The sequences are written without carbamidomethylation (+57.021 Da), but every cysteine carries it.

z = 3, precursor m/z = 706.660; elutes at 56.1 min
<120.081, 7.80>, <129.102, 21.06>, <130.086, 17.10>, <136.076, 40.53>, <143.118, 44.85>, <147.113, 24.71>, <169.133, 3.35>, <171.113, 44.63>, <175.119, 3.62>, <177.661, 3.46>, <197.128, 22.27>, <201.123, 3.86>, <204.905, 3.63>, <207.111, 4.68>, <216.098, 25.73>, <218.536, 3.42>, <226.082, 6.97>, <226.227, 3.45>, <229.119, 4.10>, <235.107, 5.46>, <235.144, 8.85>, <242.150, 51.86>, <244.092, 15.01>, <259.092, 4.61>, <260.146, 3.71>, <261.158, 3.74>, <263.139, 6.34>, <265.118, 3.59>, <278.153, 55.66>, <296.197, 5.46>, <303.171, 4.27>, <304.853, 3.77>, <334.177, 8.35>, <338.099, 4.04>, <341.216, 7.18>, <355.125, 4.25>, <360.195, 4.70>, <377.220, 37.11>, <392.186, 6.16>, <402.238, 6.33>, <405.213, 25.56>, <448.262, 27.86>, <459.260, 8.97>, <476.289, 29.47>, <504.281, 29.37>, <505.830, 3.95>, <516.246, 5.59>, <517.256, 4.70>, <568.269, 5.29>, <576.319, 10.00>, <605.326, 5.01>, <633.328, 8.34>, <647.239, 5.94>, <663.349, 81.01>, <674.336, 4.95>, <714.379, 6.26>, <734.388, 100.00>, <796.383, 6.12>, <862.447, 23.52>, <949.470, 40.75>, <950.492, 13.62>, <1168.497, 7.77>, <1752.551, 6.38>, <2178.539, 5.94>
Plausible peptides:
* GLAYVEYEN(+0.98)ESQASQAVMK (prob. 95%)
* GLAYVEYENESQASQAVMK picked at isotope +1 (prob. 5%)
Deamidation and a 13C precursor both add about 1 Da.
Calculated monoisotopic mass: 2116.9623 Da | Protein match: Spliceosome associated factor 3, U4/U6 recycling protein (SART3, Q15020) | Protein's organism: Homo sapiens | Measured neutral mass: 2116.958 Da | Residues the ladder does not order: G1-L2, E8-E10
Marked peaks (first sequence):
<120.081, 7.80> "n/a", <129.102, 21.06> "y1-H2O", <130.086, 17.10> "y1-NH3", <136.076, 40.53> "immonium Y", <143.118, 44.85> "a2", <147.113, 24.71> "y1", <169.133, 3.35> "n/a", <171.113, 44.63> "b2", <175.119, 3.62> "n/a", <177.661, 3.46> "n/a", <197.128, 22.27> "n/a", <201.123, 3.86> "VE-CO internal", <204.905, 3.63> "n/a", <207.111, 4.68> "AY-CO internal", <216.098, 25.73> "SQ internal", <218.536, 3.42> "n/a", <226.082, 6.97> "n/a", <226.227, 3.45> "n/a", <229.119, 4.10> "VE internal", <235.107, 5.46> "AY internal", <235.144, 8.85> "YV-CO internal", <242.150, 51.86> "b3", <244.092, 15.01> "n/a", <259.092, 4.61> "n/a", <260.146, 3.71> "n/a", <261.158, 3.74> "n/a", <263.139, 6.34> "YV internal", <265.118, 3.59> "n/a", <278.153, 55.66> "y2", <296.197, 5.46> "n/a", <303.171, 4.27> "n/a", <304.853, 3.77> "n/a", <334.177, 8.35> "AYV internal", <338.099, 4.04> "n/a", <341.216, 7.18> "n/a", <355.125, 4.25> "n/a", <360.195, 4.70> "y3-NH3", <377.220, 37.11> "y3", <392.186, 6.16> "n/a", <402.238, 6.33> "n/a", <405.213, 25.56> "b4", <448.262, 27.86> "y4", <459.260, 8.97> "n/a", <476.289, 29.47> "a5", <504.281, 29.37> "b5", <505.830, 3.95> "n/a", <516.246, 5.59> "n/a", <517.256, 4.70> "n/a", <568.269, 5.29> "n/a", <576.319, 10.00> "y5", <605.326, 5.01> "a6", <633.328, 8.34> "b6", <647.239, 5.94> "n/a", <663.349, 81.01> "y6", <674.336, 4.95> "n/a", <714.379, 6.26> "n/a", <734.388, 100.00> "y7", <796.383, 6.12> "b7", <862.447, 23.52> "y8", <949.470, 40.75> "y9", <950.492, 13.62> "n/a", <1168.497, 7.77> "n/a", <1752.551, 6.38> "n/a", <2178.539, 5.94> "n/a"

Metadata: Organism(s): Homo sapiens. The digestion used trypsin. Fragmentation by HCD.